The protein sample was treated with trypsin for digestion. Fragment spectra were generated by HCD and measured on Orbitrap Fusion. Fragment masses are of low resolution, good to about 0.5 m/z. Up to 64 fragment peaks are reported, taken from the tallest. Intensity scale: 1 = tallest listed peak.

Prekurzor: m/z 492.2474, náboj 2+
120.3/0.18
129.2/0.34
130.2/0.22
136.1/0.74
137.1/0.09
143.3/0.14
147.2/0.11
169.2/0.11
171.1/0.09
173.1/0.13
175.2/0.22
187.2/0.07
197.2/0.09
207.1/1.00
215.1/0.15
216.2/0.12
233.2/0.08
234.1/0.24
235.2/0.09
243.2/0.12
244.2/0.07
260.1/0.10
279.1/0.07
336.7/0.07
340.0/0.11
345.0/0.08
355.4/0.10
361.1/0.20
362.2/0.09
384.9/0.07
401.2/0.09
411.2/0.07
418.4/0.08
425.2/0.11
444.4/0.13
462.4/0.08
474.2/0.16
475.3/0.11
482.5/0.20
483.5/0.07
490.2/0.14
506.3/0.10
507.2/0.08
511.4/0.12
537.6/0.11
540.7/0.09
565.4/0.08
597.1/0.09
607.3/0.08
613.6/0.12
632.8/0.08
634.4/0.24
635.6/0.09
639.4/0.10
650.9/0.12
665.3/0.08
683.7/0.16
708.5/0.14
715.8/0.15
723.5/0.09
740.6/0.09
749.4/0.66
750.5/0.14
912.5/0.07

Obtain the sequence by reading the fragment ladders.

Precursor at m/z 492.2474 and 2+, hence neutral mass 982.480 Da.

y series, C-terminal end first, starting from the mass of water plus a proton (19.018):
y1 147.2: +128.2 = K/Q
y2 260.1: +112.9 = L/I
y3 361.1: +101.0 = T
y4 474.2: +113.1 = L/I
y5 634.4: +160.2 = C(+57.02)
y6 749.4: +115.0 = D
y7 912.5: +163.1 = Y
From: last y ion; to: whole peptide (MH+); difference: 71.0 = A

matched_peptide = AYDC(cam)LTLK; calculated_mass = 982.479 Da. The ladders do not distinguish L from I or K from Q.

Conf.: 99%
Fragment annotation:
147.2: y1
260.1: y2
361.1: y3
474.2: y4
634.4: y5
749.4: y6
912.5: y7
129.2: y1-H2O
243.2: y2-NH3
207.1: a2
136.1: imm. Y
635.6: y5 isotope
750.5: y6 isotope